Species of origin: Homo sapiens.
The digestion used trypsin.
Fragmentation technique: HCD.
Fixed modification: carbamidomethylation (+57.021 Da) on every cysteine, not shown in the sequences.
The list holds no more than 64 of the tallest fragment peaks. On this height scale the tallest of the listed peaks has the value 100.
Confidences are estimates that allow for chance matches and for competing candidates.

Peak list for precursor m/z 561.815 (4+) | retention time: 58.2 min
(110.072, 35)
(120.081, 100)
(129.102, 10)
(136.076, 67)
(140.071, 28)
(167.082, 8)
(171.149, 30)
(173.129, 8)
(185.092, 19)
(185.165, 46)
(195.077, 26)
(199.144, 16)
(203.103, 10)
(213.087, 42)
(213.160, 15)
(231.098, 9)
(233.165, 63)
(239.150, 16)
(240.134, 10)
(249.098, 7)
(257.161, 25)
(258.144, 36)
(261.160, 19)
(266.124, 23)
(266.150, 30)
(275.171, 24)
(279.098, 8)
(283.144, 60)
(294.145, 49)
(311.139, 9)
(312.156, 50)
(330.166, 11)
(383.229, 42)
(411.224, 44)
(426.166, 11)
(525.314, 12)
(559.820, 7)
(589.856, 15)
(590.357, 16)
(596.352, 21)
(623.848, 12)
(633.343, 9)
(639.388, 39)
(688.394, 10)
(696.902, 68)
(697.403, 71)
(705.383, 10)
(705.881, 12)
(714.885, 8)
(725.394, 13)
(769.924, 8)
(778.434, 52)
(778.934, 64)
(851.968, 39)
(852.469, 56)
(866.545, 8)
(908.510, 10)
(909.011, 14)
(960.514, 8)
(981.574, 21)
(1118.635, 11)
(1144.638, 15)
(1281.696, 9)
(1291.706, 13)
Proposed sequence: ETVVIFYDVVRVVEALHQK (almost certain)
Monoisotopic mass: 2243.2314 Da
Taxon: Homo sapiens
Stretches of unproven order: E1-T2, V10-V13, L16-H17, Q18-K19
Fragment matches: imm(H) at 110.072, imm(F) at 120.081, y1-H2O at 129.102, imm(Y) at 136.076, int. VV-CO at 171.149, int. VI-CO at 185.165, int. VV at 199.144, a2 at 203.103, b2-H2O at 213.087, int. VI at 213.160, b2 at 231.098, int. IF-CO at 233.165, y2-H2O at 257.161, y2-NH3 at 258.144, int. IF at 261.160, int. HQ at 266.124, y2 at 275.171, int. YD at 279.098, int. FY-CO at 283.144, int. FY at 311.139, b3-H2O at 312.156, b3 at 330.166, b4-H2O at 411.224, int. FYD at 426.166, y4 at 525.314, y10++ at 589.856, y10++ M+1 at 590.357, y5 at 596.352, y11++ at 639.388, y12-NH3++ at 688.394, y12++ at 696.902, y12++ M+1 at 697.403, y6 at 725.394, y13-NH3++ at 769.924, y13++ at 778.434, y13++ M+1 at 778.934, y14++ at 851.968, y14++ M+1 at 852.469, y15++ at 908.510, y15++ M+1 at 909.011